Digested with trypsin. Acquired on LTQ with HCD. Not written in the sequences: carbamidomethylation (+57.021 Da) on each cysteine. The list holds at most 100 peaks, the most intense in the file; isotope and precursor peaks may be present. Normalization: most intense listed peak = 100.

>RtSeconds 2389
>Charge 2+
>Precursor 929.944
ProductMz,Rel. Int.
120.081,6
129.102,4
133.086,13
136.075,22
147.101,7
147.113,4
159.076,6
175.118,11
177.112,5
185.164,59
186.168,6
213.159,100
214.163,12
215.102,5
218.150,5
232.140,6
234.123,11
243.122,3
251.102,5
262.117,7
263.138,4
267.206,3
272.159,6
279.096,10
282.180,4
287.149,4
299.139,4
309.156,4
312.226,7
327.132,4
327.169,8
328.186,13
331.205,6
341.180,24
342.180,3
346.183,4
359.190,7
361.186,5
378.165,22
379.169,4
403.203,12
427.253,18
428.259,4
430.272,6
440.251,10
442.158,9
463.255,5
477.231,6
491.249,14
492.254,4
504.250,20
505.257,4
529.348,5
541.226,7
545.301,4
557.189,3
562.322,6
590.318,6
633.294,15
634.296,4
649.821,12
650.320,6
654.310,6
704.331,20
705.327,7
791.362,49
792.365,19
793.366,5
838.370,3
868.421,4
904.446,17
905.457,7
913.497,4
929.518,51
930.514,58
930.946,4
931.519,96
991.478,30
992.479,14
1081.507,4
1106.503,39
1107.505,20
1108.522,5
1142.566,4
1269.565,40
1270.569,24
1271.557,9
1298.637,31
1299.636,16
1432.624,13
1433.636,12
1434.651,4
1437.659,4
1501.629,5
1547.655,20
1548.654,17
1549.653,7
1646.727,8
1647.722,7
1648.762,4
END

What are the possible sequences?
VLVDYYDSLSAETGNGR, 99%

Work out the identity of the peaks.
immonium Y: 136.075
internal SA: 159.076
y1: 175.118
a2: 185.164
a2 M+1: 186.168
b2: 213.159
b2 M+1: 214.163
internal VD: 215.102
y2: 232.140
internal DY-CO: 251.102
internal LSA: 272.159
internal DY: 279.096
internal YY-CO: 299.139
b3: 312.226
internal YY: 327.132
internal LVD: 328.186
y3: 346.183
internal SLSA: 359.190
internal VDY: 378.165
internal VDY M+1: 379.169
y4: 403.203
b4: 427.253
b4 M+1: 428.259
internal DYY: 442.158
internal LVDY: 491.249
internal LVDY M+1: 492.254
y5: 504.250
y5 M+1: 505.257
internal VDYY: 541.226
internal DYYD: 557.189
a5: 562.322
b5: 590.318
y6: 633.294
y6 M+1: 634.296
y7: 704.331
y8: 791.362
y8 M+1: 792.365
y8 M+2: 793.366
y9: 904.446
y9 M+1: 905.457
y10: 991.478
y10 M+1: 992.479
y11: 1106.503
y11 M+1: 1107.505
y12: 1269.565
y12 M+1: 1270.569
y13: 1432.624
y13 M+1: 1433.636
y13 M+2: 1434.651
y14: 1547.655
y14 M+1: 1548.654
y14 M+2: 1549.653
y15: 1646.727
y15 M+1: 1647.722

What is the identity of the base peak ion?
The peak at m/z 213.159 comes from b2, that is, the first 2 residues (VL), charge 1+.

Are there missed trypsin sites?
No missed sites.

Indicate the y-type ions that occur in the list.
y1, y2, y3, y4, y5, y6, y7, y8, y9, y10, y11, y12, y13, y14 and y15.

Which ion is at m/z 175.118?
The m/z 175.118 peak is y1, meaning the last residue (R), charge 1+.